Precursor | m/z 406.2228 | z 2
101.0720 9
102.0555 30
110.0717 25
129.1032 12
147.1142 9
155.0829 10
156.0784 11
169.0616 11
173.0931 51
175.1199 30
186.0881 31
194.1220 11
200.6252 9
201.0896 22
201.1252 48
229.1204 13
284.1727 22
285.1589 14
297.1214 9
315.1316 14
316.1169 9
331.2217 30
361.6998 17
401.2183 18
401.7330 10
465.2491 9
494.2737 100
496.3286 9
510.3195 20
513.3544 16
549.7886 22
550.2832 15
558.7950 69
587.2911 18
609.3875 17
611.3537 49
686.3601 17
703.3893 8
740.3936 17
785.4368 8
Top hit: AEDVLHK
Reliability: 0.98
Other possibilities: n/a
Modified residues: none; Elemental formula: C35H58N10O12; Matched intensity: 32%; Protein match: Glutamine synthetase (SAMN02745219_02631, A0A1M6JK57); Specificity: one end was not made by the enzyme
Annotation:
* 147.1142 = y1
* 284.1727 = y2
* 496.3286 = y4
* 611.3537 = y5
* 740.3936 = y6
* 201.0896 = b2
* 316.1169 = b3
* 129.1032 = y1-H2O
* 361.6998 = y6-H2O++
* 173.0931 = a2
* 465.2491 = internal-DVLH
* 102.0555 = imm E
* 110.0717 = imm H

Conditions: Taxon: Desulfofundulus sp. TPOSR. The proteins were cleaved with trypsin. The peptide ions were fragmented by HCD; the mass spectrometer was Orbitrap Exploris 480.